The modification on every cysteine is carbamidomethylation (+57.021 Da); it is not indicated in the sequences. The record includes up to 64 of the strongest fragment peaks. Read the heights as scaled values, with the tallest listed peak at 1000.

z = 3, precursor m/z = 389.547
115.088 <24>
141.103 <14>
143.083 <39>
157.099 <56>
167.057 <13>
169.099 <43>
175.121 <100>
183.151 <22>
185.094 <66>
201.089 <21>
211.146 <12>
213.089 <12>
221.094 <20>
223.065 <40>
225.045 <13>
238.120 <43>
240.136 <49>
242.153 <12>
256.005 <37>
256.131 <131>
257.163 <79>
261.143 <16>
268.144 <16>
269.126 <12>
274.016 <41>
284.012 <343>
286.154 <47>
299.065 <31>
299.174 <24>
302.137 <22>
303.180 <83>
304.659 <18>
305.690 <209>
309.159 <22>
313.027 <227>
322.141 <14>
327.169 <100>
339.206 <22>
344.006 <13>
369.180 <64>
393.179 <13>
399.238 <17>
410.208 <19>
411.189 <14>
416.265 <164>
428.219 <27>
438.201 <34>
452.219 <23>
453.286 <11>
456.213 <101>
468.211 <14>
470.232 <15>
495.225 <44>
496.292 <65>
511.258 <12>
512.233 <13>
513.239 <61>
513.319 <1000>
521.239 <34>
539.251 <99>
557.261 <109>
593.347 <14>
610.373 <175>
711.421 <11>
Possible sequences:
  SPAAETPPLQR	almost certain
Modified residues: none
Formula: C50H83N15O17
Calculated monoisotopic mass: 1165.6091 Da
Intensity explained: 74%
Cleavages seen: 9 of 10
Source protein: Epidermal growth factor receptor kinase substrate 8-like protein 1 (EPS8L1, Q8TE68)
Observed mass: 1165.619 Da
Stretches of unproven order: S1-P2
Assignments: y1+ at 175.12 | y2+ at 303.18 | y3+ at 416.27 | y4+ at 513.32 | y4++ at 257.16 | y5+ at 610.37 | y5++ at 305.69 | y6+ at 711.42 | b2+ at 185.09 | b3+ at 256.13 | b4+ at 327.17 | b5+ at 456.21 | b6+ at 557.26 | y2-NH3+ at 286.15 | y3-NH3+ at 399.24 | y4-NH3+ at 496.29 | y5-NH3+ at 593.35 | b3-H2O+ at 238.12 | b4-H2O+ at 309.16 | b5-H2O+ at 438.20 | b6-H2O+ at 539.25 | a2+ at 157.10 | a4+ at 299.17 | a5+ at 428.22 | internal AA-CO at 115.09 | internal PA-CO at 141.10 | internal AA at 143.08 | internal PA at 169.10 | internal PL-CO at 183.15 | internal AE at 201.09 | internal PL at 211.15 | internal PAA at 240.14 | internal LQ at 242.15 | internal AET at 302.14 | internal PLQ at 339.21 | internal PAAE at 369.18 | internal PAAET at 470.23

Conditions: The sample analysed here came from Homo sapiens. Proteolysis was carried out with trypsin. MS/MS fragmentation: HCD.